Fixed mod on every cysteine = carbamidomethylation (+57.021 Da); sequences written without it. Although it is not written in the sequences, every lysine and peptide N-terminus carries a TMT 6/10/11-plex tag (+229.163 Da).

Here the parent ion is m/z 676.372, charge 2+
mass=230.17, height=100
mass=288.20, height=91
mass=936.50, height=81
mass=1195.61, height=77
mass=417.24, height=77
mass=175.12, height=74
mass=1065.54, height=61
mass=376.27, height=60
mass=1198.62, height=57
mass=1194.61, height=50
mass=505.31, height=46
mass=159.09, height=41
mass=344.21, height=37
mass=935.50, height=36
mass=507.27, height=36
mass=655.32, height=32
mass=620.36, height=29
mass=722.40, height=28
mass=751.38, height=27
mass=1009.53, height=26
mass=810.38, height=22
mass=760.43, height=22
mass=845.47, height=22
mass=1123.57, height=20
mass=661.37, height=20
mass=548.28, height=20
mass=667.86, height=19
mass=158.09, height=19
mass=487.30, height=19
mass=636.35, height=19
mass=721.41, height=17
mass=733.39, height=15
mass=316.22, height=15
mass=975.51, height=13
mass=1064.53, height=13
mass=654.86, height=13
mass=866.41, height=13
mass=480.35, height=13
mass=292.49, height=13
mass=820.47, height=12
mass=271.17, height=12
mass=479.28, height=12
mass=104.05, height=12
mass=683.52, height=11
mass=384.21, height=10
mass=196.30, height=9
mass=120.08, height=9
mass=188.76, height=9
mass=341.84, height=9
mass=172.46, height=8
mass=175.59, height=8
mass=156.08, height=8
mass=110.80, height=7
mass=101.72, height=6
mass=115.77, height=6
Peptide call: NYITVDELR
Probability: 99%
Mods: only the fixed ones
Calculated monoisotopic mass: 1350.7346 Da
Share of listed intensity explained: 39%
Backbone bonds with an ion: 8 of 8
From protein: Actinin alpha 1 (ACTN1, A0ABI8ADT8)
Position in protein: 872-880
Species: Felis catus
Measured neutral mass: 1350.729 Da
Residues whose order the peaks leave open: none
Labelled peaks:
y1	175.12
y2	288.20
y3	417.24
y7	845.47
b1	344.21
b2	507.27
b3	620.36
b4	721.41
b5	820.47
b6	935.50
b7	1064.53
y1-NH3	158.09
y2-NH3	271.17
a1	316.22
a2	479.28
cleaved tag	230.17

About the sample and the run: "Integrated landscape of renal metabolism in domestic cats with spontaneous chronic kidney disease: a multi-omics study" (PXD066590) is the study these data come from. The biological source of the sample is Felis catus. Conditions of this sample: material: kidney cortex. Digested with trypsin. Spectrometer: Orbitrap Fusion Lumos.